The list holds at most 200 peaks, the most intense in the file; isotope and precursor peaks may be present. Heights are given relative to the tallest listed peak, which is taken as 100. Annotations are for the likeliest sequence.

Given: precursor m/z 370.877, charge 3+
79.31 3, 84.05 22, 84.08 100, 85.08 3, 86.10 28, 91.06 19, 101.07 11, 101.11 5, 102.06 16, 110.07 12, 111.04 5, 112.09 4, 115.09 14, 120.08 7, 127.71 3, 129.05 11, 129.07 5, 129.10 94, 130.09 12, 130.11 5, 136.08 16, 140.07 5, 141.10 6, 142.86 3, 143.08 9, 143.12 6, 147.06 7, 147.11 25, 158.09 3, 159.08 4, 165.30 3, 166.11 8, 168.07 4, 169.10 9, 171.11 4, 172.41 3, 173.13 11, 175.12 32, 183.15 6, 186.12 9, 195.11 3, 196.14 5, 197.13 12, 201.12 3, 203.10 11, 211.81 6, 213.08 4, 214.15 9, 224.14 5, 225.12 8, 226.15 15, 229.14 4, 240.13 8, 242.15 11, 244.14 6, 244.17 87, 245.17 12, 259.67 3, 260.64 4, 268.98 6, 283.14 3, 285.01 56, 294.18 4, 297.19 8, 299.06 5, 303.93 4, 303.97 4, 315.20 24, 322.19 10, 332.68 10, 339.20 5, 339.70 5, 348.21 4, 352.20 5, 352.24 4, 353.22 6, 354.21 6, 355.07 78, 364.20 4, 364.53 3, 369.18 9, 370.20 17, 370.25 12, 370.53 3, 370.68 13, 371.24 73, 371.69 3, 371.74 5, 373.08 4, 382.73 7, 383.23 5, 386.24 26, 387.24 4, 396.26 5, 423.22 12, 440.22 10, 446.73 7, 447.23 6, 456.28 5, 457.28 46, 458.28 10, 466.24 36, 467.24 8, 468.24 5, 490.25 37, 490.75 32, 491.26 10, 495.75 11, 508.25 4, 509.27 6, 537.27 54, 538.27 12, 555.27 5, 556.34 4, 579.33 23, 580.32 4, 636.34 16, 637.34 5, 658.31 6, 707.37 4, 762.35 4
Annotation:
147.11: y1 +K
244.17: y2 +P
315.20: y3 +A
386.24: y4 +A
457.28: y5 +A
229.14: y5++
556.34: y6 +V
242.15: y8+++ +PA
555.27: b5
129.10: y1-H2O
130.09: y1-NH3
226.15: y2-H2O
297.19: y3-H2O
369.18: b3-H2O
537.27: b5-H2O
636.34: b6-H2O
707.37: b7-H2O
102.06: a1
240.13: internal AAP
339.20: internal PAVA
396.26: internal KPAV
84.05: immonium E-H2O
84.08: immonium K-NH3
101.11: immonium K
85.08: immonium K-NH3 isotope
130.11: y1-H2O isotope
245.17: y2 isotope
458.28: y5 isotope
538.27: b5-H2O isotope
637.34: b6-H2O isotope
Candidates:
#1 EEKPAVAAAPK (confidence 99%)
PTMs: none; Matched intensity: 41%; Cleavages seen: 7 of 10; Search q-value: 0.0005; Species: Mus musculus; Order not shown by the fragments: E1-K3, P4-A5

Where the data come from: The sample was sourced from Mus musculus. The proteins were cleaved with trypsin. Spectra were recorded on Q Exactive HF using HCD fragmentation.